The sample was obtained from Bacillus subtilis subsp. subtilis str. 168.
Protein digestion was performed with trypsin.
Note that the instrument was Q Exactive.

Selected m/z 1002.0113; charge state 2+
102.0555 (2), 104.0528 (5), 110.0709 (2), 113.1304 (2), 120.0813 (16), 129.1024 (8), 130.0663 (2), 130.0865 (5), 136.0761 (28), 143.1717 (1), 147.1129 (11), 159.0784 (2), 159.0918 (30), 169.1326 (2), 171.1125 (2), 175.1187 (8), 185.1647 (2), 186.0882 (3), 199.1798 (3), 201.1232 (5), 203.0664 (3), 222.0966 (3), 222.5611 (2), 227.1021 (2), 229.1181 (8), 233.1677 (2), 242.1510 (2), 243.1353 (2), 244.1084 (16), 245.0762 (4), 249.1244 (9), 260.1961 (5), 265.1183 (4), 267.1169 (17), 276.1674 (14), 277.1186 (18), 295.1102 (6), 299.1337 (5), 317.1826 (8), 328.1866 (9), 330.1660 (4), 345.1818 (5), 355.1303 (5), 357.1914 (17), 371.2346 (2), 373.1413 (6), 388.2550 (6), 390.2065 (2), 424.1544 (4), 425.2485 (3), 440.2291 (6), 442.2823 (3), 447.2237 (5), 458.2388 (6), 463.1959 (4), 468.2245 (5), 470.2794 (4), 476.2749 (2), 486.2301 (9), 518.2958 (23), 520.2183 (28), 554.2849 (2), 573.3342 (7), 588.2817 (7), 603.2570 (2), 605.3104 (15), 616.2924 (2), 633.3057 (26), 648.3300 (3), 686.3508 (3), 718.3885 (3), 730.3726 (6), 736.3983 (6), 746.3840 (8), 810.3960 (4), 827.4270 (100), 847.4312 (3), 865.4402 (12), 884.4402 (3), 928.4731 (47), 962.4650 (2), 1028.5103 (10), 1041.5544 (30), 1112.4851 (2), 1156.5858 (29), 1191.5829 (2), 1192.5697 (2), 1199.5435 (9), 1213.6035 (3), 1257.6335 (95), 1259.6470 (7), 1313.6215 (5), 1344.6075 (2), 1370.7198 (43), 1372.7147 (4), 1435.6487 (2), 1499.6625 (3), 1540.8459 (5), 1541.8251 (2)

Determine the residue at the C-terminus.
Residue: arginine (R).

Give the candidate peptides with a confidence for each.
FEWGLITDITPPDLETR
P(correct): 99%

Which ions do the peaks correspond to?
y_1 at 175.1187, y_2 at 276.1674, y_4 at 518.2958, y_6 at 730.3726, y_7 at 827.4270, y_8 at 928.4731, y_9 at 1041.5544, y_10 at 1156.5858, y_11 at 1257.6335, y_14 at 1540.8459, b_2 at 277.1186, b_3 at 463.1959, b_4 at 520.2183, b_5 at 633.3057, b_6 at 746.3840, b_7 at 847.4312, b_8 at 962.4650, b_12 at 1370.7198, y_5-NH3 at 616.2924, y_7-NH3 at 810.3960, a_2 at 249.1244, a_5 at 605.3104, a_6 at 718.3885, int. GL at 171.1125, int. DI-CO at 201.1232, int. DI at 229.1181, int. LE at 243.1353, int. WG at 244.1084, int. ITD at 330.1660, int. WGL at 357.1914, int. WGLI at 470.2794, immonium E at 102.0555, immonium F at 120.0813, immonium W at 159.0918

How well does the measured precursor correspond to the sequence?
The computed m/z is 1002.0097; the error is therefore +1.6 ppm.

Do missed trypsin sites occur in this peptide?
No.

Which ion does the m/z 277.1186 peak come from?
m/z 277.1186 represents b_2, namely the first 2 residues (FE), charge 1+.

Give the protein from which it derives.
Chromosomal replication initiator protein DnaA (dnaA, P05648), residues 265 to 281.